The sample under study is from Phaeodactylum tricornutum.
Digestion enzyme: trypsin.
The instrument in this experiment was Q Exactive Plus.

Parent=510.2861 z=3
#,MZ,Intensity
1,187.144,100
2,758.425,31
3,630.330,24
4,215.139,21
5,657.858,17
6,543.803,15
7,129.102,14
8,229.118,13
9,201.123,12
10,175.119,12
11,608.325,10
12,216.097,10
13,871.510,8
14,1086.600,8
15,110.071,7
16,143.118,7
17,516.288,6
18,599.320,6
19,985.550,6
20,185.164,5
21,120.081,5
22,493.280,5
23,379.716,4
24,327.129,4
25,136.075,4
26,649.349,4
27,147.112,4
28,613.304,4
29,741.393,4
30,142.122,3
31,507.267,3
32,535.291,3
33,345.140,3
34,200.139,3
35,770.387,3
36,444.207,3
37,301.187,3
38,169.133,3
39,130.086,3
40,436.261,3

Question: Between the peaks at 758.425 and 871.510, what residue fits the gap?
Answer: The residue mass of leucine or isoleucine (L/I) is 113.084, which matches the gap of 113.085.

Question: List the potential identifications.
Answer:
  TLVETNIKNNQVR (0.99)

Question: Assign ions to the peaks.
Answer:
mz,ion
175.119,y1
516.288,y4
630.330,y5
758.425,y6
379.716,y6(2+)
871.510,y7
436.261,y7(2+)
985.550,y8
493.280,y8(2+)
1086.600,y9
543.803,y9(2+)
608.325,y10(2+)
657.858,y11(2+)
215.139,b2
613.304,y5-NH3
741.393,y6-NH3
535.291,y9-NH3(2+)
599.320,y10-H2O(2+)
649.349,y11-NH3(2+)
187.144,a2
201.123,internal VE-CO
216.097,internal TN
229.118,internal VE
327.129,internal ETN-H2O
345.140,internal ETN
444.207,internal VETN

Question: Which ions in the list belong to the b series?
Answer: b2.

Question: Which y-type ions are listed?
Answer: y1, y4, y5, y6, y7, y8, y9, y10 and y11.

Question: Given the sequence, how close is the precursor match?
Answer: The theoretical value, m/z 510.2862, yields a relative error of -0.3 ppm.